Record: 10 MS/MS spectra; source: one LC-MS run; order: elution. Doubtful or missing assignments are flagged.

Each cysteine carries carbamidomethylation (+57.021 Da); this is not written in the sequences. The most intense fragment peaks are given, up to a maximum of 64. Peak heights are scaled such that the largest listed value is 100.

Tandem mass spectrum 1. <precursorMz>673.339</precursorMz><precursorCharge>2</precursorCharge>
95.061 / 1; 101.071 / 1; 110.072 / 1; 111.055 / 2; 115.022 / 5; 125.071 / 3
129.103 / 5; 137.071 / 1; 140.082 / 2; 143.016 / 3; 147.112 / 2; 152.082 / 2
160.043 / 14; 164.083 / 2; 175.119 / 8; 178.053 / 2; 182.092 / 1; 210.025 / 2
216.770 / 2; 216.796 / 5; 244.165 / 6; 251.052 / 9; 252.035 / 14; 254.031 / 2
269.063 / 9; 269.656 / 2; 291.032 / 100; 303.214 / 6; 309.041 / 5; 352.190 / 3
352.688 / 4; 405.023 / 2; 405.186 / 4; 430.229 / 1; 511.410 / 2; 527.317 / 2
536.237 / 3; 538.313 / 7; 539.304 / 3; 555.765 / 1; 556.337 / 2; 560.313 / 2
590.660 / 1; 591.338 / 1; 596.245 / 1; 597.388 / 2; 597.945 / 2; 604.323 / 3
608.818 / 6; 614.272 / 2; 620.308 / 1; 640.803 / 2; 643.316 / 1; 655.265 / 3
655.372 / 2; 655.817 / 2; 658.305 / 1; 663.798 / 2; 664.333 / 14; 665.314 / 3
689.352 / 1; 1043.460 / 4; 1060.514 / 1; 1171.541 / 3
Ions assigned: prec-H2O^2 at 664.333 | y1 at 175.119 | y9^2 at 608.818 | y2 at 303.214 | b8 at 1043.460 | b9 at 1171.541 | y4 at 560.313 | y5 at 689.352 | Q immonium at 101.071
Best match: EEERLEQEKR
Probability: 55%
Alternatives: ERELEEQEKR (10%); anything else (35%)
The evidence is split between these peptides.

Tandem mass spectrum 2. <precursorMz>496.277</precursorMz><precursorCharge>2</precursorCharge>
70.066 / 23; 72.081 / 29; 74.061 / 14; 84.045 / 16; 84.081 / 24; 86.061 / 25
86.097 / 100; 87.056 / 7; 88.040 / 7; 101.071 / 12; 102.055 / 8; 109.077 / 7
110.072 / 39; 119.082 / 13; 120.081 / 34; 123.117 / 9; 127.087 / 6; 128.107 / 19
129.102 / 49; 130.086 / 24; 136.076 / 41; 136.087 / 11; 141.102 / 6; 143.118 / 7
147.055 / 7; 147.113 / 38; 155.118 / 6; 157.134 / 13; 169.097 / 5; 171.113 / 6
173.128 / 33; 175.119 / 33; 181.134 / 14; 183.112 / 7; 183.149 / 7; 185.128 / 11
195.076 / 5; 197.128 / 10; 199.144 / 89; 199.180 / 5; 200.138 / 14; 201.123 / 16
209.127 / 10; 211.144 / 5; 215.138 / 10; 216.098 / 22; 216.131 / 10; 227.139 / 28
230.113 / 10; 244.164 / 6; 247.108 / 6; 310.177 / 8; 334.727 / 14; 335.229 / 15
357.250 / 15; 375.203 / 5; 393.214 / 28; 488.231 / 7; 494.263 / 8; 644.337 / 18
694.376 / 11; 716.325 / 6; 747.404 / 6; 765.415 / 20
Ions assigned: L/I immonium at 86.097 | y1-H2O at 129.102 | Y immonium at 136.076 | y1 at 147.113 | K-NH3 immonium at 84.081 | y1-NH3 at 130.086 | P immonium at 70.066 | E-H2O immonium at 84.045 | y3 at 357.250 | a1 at 74.061 | Q immonium at 101.071 | b2 at 230.113 | E immonium at 102.055
Best match: TQEIYPIK
Probability: 80%
Alternatives: anything else (20%)

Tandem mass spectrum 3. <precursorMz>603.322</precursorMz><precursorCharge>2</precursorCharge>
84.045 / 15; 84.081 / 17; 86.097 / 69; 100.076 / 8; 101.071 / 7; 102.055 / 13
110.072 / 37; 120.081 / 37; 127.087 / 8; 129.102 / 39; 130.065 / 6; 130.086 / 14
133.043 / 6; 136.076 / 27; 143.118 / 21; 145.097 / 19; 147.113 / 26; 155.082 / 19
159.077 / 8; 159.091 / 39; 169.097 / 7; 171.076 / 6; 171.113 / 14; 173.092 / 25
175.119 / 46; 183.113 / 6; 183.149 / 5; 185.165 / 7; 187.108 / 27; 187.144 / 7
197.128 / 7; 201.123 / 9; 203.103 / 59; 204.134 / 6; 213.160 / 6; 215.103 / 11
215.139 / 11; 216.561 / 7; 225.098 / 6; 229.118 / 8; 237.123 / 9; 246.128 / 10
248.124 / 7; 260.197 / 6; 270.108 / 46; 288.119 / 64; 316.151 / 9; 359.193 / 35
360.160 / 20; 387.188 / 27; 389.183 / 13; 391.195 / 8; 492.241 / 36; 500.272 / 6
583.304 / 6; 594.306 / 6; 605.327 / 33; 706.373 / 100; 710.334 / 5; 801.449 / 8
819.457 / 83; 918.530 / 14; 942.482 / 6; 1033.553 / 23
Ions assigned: y6 at 706.373 | y7 at 819.457 | L/I immonium at 86.097 | b3 at 288.119 | int(TT) at 203.103 | b3-H2O at 270.108 | y1 at 175.119 | y4 at 492.241 | a4 at 359.193 | y5 at 605.327 | int(DV-CO) at 187.108 | b4 at 387.188 | b2 at 173.092 | y9 at 1033.553 | b2-H2O at 155.082 | a2 at 145.097 | y8 at 918.530 | int(LT) at 215.139 | int(DV) at 215.103 | int(TDV) at 316.151 | y7-H2O at 801.449 | y3 at 391.195 | int(LT-H2O) at 197.128 | int(VL-CO) at 185.165 | int(LT-CO) at 187.144 | int(VL) at 213.160 | b5 at 500.272 | b6-H2O at 583.304
Best match: ATDVLTITTDR
Probability: 99%
Modifications: none
Explained intensity: 63%
Bonds covered: 8 of 10
Protein match: Small ribosomal subunit protein mS35 (Mrps35, Q8BJZ4)

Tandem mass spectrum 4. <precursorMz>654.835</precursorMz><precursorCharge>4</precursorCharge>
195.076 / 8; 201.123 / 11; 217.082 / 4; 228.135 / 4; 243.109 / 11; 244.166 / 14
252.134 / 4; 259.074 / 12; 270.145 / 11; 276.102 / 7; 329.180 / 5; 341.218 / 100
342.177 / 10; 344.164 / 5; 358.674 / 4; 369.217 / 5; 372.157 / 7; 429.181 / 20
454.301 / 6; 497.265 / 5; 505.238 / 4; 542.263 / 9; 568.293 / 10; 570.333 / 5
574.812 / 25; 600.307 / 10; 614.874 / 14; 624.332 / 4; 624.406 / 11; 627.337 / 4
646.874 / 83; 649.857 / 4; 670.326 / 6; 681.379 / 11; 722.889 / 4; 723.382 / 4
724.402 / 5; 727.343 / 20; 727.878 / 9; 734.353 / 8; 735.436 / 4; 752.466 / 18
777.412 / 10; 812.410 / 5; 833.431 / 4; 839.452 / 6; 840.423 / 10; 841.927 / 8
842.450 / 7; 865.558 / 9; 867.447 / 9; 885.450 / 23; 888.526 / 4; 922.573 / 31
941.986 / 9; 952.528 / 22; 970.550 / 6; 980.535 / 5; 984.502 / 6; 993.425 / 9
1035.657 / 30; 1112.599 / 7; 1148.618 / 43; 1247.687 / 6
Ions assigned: y15^2 at 885.450 | b2 at 243.109 | b3 at 342.177 | y13^2 at 777.412 | y12^2 at 727.878 | y16^2 at 941.986 | b6 at 734.353 | y14^2 at 841.927 | y9 at 1112.599 | y8 at 984.502 | b4 at 505.238 | y5 at 627.337 | y14-NH3^2 at 833.431
Best match: NQVYTQLSEVDQVKEDLTEHIK
Probability: 90%
Modifications: none
Explained intensity: 14%
Bonds covered: 11 of 21
Protein match: Melanoma inhibitory activity protein 2 (Mia2, Q91ZV0)

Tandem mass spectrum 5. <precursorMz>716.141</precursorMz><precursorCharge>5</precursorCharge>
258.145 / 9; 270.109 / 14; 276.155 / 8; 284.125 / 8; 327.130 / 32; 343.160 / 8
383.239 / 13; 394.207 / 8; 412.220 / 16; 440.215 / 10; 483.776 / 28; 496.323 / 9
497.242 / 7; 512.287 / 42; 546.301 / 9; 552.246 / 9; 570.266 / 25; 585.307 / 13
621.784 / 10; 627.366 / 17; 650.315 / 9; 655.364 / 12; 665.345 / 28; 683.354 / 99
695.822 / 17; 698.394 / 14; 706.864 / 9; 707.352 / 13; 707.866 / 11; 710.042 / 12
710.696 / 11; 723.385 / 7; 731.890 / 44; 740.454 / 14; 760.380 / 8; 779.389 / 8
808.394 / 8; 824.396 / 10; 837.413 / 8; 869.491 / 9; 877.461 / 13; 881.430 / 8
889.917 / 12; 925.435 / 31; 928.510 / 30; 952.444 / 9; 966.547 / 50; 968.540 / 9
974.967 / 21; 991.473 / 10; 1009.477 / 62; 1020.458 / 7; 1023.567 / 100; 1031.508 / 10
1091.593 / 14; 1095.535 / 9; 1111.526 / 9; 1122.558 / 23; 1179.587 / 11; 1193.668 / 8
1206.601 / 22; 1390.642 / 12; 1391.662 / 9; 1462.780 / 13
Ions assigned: y17^2 at 925.435 | y18^2 at 974.967 | y13^2 at 695.822 | y13 at 1390.642 | y16^2 at 889.917 | y19^2 at 1031.508 | y15^2 at 824.396 | b10^2 at 621.784 | b9 at 1095.535 | y2-H2O at 258.145 | y18^3 at 650.315 | y20^2 at 1111.526 | y10-H2O^2 at 552.246 | y2 at 276.155 | y9 at 1020.458
Best match: DVM[Oxidation]QNHLLQM[Oxidation]LCLVAMEKPATTGSDDVRDEK
Probability: 90%
Modifications: oxidation on M3 and oxidation on M10
Explained intensity: 16%
Bonds covered: 11 of 30
Protein match: Glucose-6-phosphate 1-dehydrogenase X (G6pdx, Q00612)

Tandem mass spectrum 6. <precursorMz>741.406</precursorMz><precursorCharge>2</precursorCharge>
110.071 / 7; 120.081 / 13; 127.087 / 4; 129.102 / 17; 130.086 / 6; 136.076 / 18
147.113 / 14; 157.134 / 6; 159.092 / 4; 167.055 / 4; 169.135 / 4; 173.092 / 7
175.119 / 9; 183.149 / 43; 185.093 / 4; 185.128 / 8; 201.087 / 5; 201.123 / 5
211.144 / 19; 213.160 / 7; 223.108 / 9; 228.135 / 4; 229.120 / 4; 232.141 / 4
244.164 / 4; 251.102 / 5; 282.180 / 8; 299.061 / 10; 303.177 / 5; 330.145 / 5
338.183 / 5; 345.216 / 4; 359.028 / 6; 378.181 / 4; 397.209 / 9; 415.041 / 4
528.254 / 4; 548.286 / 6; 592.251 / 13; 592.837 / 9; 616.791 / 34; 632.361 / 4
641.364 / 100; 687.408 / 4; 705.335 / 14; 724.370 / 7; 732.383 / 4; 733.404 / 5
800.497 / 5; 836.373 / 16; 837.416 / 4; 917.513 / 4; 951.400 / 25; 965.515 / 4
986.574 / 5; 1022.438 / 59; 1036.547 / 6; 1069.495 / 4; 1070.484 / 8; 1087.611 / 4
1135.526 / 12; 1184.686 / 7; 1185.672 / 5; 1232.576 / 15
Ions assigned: y11^2 at 641.364 | y1-H2O at 129.102 | y1 at 147.113 | y10^2 at 592.837 | y10 at 1184.686 | a2 at 173.092 | int(PPTWLE) at 724.370 | y1-NH3 at 130.086 | b2 at 201.087 | y8 at 986.574 | y7 at 800.497 | W immonium at 159.092 | y9 at 1087.611 | y11-H2O^2 at 632.361 | y6 at 687.408
Best match: AEPPTWLELQAVK
Probability: 99%
Modifications: none
Explained intensity: 29%
Bonds covered: 7 of 12
Protein match: Unconventional myosin-VIIb (Myo7b, Q99MZ6)
Another precursor seems to contribute: YSPIADMLCEAGR (2+, m/z 741.84): y1 at 175.119 | y2 at 232.141 | b2 at 251.102 | y3 at 303.177 | y5 at 592.251 | y6 at 705.335 | y7 at 836.373 | y8 at 951.400 | y9 at 1022.438 | y10 at 1135.526 | y11 at 1232.576

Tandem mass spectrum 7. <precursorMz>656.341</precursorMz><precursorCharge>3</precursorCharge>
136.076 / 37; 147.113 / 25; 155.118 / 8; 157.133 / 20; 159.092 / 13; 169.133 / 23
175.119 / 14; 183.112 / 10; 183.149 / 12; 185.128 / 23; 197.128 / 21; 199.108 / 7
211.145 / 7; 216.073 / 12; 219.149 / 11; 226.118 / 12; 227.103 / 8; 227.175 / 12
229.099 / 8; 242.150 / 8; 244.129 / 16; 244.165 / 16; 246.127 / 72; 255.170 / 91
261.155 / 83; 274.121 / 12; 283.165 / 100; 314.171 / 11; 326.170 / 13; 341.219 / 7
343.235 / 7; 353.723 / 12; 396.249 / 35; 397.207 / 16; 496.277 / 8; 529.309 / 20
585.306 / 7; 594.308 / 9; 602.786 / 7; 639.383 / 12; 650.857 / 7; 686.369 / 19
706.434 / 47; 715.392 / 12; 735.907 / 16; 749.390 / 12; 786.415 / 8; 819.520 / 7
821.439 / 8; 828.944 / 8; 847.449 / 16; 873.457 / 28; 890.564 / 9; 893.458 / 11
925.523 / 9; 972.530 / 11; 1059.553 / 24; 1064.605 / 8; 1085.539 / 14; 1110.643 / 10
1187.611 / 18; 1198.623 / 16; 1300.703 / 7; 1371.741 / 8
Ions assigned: a2 at 246.127 | y1 at 147.113 | y10 at 1198.623 | y15^2 at 847.449 | y9 at 1085.539 | y13^2 at 749.390 | b2 at 274.121
Best match: CLPVEAVLCSEHLALQK
Probability: 90%
Modifications: only the fixed ones
Explained intensity: 14%
Bonds covered: 5 of 16
Protein match: RIKEN cDNA 2700097O09 gene (2700097O09Rik, Q6PGK3)

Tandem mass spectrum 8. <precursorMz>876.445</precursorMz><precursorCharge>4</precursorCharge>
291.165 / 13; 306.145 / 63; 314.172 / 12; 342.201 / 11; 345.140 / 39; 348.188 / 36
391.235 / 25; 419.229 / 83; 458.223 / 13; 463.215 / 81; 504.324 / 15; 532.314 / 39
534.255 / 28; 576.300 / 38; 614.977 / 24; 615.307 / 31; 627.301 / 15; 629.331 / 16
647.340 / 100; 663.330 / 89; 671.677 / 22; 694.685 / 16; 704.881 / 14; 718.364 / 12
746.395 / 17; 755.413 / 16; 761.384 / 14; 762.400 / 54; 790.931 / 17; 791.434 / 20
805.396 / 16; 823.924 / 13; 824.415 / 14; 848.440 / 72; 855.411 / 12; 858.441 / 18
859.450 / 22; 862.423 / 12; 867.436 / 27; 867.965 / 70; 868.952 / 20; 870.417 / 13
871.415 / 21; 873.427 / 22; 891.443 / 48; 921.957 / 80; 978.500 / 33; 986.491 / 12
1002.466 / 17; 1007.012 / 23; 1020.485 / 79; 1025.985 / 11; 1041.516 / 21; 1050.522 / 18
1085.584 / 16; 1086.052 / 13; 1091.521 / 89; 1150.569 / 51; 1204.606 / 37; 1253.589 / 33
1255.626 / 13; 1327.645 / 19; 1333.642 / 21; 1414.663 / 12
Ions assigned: b17^2 at 921.957 | b16^2 at 848.440 | b22^2 at 1150.569 | int(GSAE) at 345.140 | y4 at 348.188 | b18^2 at 978.500 | b17^3 13C at 615.307 | b17^3 at 614.977 | b19^2 at 1007.012 | b19^3 at 671.677 | y9-NH3 at 873.427 | b20-H2O^2 at 1041.516 | b15^2 13C at 791.434 | b20^2 at 1050.522 | b14-H2O^2 at 746.395 | b15^2 at 790.931 | y10-NH3 at 1002.466 | b14^2 at 755.413 | b13^2 at 704.881 | b21^2 at 1086.052 | y3 at 291.165 | int(AEL) at 314.172
Best match: TIGTKPVAHIDQFTADM[Oxidation]LGSAELAEEVSLNGSGK
Probability: 90%
Modifications: oxidation on M17
Explained intensity: 31%
Bonds covered: 12 of 33
Protein match: T-complex protein 1 subunit delta (Cct4, P80315)

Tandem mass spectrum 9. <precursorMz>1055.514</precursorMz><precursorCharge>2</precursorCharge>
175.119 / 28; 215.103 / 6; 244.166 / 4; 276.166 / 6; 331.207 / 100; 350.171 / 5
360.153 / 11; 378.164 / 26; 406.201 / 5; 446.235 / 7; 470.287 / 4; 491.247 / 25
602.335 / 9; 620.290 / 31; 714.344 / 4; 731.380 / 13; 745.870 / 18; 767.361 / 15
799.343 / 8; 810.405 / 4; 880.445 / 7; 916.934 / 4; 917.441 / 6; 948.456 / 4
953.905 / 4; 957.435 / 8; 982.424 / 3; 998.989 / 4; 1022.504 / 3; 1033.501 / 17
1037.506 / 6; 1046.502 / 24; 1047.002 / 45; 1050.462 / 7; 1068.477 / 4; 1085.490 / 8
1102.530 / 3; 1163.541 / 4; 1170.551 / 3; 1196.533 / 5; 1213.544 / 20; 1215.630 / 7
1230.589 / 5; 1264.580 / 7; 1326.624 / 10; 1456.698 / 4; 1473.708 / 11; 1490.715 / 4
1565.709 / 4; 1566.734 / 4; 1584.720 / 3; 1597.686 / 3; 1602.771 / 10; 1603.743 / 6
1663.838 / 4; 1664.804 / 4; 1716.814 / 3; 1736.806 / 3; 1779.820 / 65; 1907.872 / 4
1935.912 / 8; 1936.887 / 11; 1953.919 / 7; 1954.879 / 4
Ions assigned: y3 at 331.207 | b14 at 1779.820 | prec-NH3^2 at 1047.002 | b5 at 620.290 | y1 at 175.119 | b3 at 378.164 | b4 at 491.247 | prec-H2O^2 at 1046.502 | y10-NH3 at 1213.544 | y12^2 at 745.870 | b6 at 767.361 | y6 at 731.380 | b3-H2O at 360.153 | y12-NH3 at 1473.708 | y11-NH3 at 1326.624 | y13-NH3 at 1602.771 | y5 at 602.335 | y8-NH3 at 957.435 | b16 at 1935.912 | y9-NH3 at 1085.490 | y4 at 446.235 | b7 at 880.445 | b2 at 215.103 | y10 at 1230.589 | a3 at 350.171 | b13 at 1664.804 | y12 at 1490.715 | y13^2 at 810.405 | y15^2 at 948.456 | y16^2 at 998.989 | y6-NH3 at 714.344 | y9 at 1102.530
Best match: [Acetyl]-ATYLEFIQQNEERDGVR
Probability: 99%
Modifications: acetylation on the N-terminus
Explained intensity: 77%
Bonds covered: 13 of 16
Protein match: Protein transport protein Sec23B (Sec23b, Q9D662)

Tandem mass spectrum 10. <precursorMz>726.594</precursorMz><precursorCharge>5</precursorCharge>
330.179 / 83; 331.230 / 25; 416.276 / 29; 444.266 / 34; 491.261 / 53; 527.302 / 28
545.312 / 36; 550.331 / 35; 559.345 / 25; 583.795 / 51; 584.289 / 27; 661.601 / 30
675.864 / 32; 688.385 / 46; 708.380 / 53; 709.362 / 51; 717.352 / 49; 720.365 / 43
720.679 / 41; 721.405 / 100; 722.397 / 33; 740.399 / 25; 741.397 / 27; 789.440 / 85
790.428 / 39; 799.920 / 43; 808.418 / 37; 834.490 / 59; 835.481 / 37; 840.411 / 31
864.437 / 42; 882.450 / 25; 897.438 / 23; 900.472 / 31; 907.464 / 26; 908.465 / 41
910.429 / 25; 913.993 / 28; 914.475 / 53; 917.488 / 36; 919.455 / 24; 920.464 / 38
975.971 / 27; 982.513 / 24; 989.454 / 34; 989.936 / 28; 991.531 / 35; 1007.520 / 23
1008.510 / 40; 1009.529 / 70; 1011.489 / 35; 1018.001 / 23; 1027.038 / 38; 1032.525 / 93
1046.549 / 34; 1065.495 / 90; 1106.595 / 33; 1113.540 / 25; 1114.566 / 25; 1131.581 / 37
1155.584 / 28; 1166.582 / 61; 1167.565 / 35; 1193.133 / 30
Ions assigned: b8 at 721.405 | y9 at 1032.525 | y7 at 789.440 | b13 at 1166.582 | b9 at 834.490 | b10^2 at 491.261 | b13^2 at 583.795 | y6 at 688.385 | y10 at 1131.581 | y8 at 917.488 | b5 at 550.331 | b15^2 at 675.864 | y8-NH3 at 900.472 | b26^2 at 1193.133 | y10-NH3 at 1114.566 | y3 at 331.230 | y5 at 559.345 | y19-NH3^2 at 982.513
Best match: HVTVIGGGLM[Oxidation]GAGIAQVAAATGHTVVLVDQTEDILAK
Probability: 90%
Modifications: oxidation on M10
Explained intensity: 33%
Bonds covered: 14 of 36
Protein match: Hydroxyacyl-coenzyme A dehydrogenase, mitochondrial (Hadh, Q61425)

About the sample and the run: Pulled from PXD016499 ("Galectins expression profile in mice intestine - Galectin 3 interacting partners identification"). The sample comes from Mus musculus. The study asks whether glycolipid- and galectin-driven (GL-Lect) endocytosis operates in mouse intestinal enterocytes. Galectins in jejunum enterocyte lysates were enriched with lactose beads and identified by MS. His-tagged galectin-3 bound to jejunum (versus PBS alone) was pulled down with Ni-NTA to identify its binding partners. The sample: strain: C57BL/6; material: jejunum enterocytes. The proteins were cleaved with trypsin. Peptides were fragmented with HCD.